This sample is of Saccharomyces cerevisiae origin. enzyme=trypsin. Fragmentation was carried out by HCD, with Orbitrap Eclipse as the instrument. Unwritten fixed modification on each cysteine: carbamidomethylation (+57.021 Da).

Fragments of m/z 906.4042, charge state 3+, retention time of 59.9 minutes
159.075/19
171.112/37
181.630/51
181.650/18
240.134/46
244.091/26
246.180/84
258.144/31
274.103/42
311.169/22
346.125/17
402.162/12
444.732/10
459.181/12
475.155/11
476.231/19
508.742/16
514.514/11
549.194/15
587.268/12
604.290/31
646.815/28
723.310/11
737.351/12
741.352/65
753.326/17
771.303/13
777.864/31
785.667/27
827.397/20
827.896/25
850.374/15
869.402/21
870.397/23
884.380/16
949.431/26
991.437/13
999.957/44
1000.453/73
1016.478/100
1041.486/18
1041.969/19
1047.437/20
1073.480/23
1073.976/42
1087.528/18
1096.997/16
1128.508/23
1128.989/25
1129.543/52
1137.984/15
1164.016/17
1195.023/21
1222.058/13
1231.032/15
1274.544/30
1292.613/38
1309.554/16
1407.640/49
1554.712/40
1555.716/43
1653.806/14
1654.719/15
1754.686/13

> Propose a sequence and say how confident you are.
GISADQM(ox)TDEVFDYIFQHQDDVK
Chance of being right: 99%
Competing matches: none close

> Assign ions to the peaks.
1016.478 y8 | 246.180 y2 | 1000.453 y16^2+ 13C | 741.352 y6 | 1407.640 y11 | 240.134 b3-18 | 999.957 y16^2+ | 1555.716 y12 13C | 274.103 internal-SAD | 1073.976 y17^2+ 13C | 1554.712 y12 | 1292.613 y10 | 171.112 b2 | 258.144 b3 | 777.864 y12^2+ | 604.290 y5 | 646.815 y10^2+ | 949.431 y15^2+ | 244.091 internal-DQ | 827.896 y13^2+ 13C | 1128.989 y18-17^2+ | 1128.508 y18-18^2+ | 1073.480 y17^2+ | 311.169 b4-18 | 869.402 y7 | 1195.023 y19^2+ | 827.397 y13^2+ | 476.231 y4 | 159.075 internal-SA | 346.125 internal-TDE | 508.742 y8^2+ | 1653.806 y13 | 991.437 y16-17^2+ | 402.162 internal-SADQ | 587.268 y5-17

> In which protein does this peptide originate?
Leucine--tRNA ligase, cytoplasmic (CDC60, P26637), residues 639 to 661.

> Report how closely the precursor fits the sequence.
Taking 906.4060 as the calculated m/z, the error equals -2.0 ppm.